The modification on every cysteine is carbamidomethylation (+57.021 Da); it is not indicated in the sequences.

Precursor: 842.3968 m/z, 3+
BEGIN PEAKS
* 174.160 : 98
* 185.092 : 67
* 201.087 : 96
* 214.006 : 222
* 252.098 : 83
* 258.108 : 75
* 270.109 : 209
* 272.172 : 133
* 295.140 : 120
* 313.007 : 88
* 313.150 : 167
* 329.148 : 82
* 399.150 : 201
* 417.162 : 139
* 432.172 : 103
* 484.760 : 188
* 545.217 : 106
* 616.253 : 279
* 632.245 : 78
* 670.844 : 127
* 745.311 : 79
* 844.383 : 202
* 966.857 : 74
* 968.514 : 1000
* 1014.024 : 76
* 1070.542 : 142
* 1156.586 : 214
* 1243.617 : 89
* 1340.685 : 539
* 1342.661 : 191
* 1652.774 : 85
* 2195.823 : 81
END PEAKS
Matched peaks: 272.17: y2 | 968.51: y9 | 484.76: y9 2+ | 1156.59: y11 | 1243.62: y12 | 1340.69: y13 | 670.84: y13 2+ | 201.09: b2 | 417.16: b4 | 545.22: b5 | 616.25: b6 | 745.31: b7 | 270.11: b3-H2O | 399.15: b4-H2O | 185.09: internal-PS | 258.11: internal-EQ | 295.14: internal-QPS-H2O | 313.15: internal-QPS | 329.15: internal-EQA | 432.17: internal-SSEQ
Call: (+42.01)-ASSEQAEQPSQPSSTPGSENVLPR
ID confidence: probable, 90%
Lower-ranked matches: none close
Precursor error: +0.3 ppm; Intensity explained: 74%; Backbone bonds with an ion: 10 of 23; Protein match: Peroxisomal membrane protein PEX14 (PEX14, O75381); Residues: 2-25; Organism: Homo sapiens

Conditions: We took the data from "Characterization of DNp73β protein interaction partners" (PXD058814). The sample was obtained from Homo sapiens. The study characterises the protein interaction partners of the p73 isoform DNp73beta. Saos-2 osteosarcoma cells were transduced with adenoviral vectors expressing DNp73beta, and co-immunoprecipitates were analysed by LC-MS/MS against control pull-downs, in two separate measurement batches. Recorded for this sample: strain: Saos-2; material: cells; genotype: adenoviral overexpression of DNp73beta; extract: co-immunoprecipitate. Proteolysis was carried out with trypsin. The spectra come from Q Exactive HF, and fragmentation was by HCD.